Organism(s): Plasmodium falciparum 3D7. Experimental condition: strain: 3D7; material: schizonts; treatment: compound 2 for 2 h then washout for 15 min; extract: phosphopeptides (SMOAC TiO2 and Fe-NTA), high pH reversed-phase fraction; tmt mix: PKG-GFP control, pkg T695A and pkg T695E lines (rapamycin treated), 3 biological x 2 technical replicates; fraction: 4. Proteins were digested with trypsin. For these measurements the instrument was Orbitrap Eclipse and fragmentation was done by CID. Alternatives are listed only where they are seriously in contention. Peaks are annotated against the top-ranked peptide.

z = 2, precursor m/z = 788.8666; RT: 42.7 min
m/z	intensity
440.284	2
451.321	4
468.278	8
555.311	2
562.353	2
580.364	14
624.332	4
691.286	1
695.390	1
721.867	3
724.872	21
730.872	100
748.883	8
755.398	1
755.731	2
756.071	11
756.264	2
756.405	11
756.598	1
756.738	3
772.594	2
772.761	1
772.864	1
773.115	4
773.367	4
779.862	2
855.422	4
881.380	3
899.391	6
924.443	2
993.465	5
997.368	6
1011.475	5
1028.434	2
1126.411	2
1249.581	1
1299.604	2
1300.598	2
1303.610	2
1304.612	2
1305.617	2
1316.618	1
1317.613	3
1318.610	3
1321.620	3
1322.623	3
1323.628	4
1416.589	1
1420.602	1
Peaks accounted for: y1 +K[TMTpro] at 451.321; y2 +E at 580.364; y3 +D at 695.390; y4 +C[Carbamidomethyl] at 855.422; b1 +[TMTpro]-Y at 468.278; b2 +S at 555.311; b5 +S[Phospho]C[Carbamidomethyl]D at 997.368; b6 +E at 1126.411; y2-H2O at 562.353; y5-H3PO4 at 924.443; y6-H3PO4 at 1011.475; b3-H3PO4 at 624.332; b5-H3PO4 at 899.391; b6-H3PO4 at 1028.434; a1 at 440.284; prec-H2O^2 at 779.862
Candidates, best first:
  [TMTpro]-YSS[Phospho]C[Carbamidomethyl]DEK[TMTpro]: firm
PTMs: a TMTpro tag on the N-terminus, phosphorylation on S3, carbamidomethylation on C4 and a TMTpro tag on K7; Elemental formula: C51[13C]14H104N11[15N]4O25PS; Mass error: +3.1 ppm; Backbone bonds with an ion: 6 of 6; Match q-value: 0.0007; Taxon: Plasmodium falciparum; Measured neutral mass: 1575.719 Da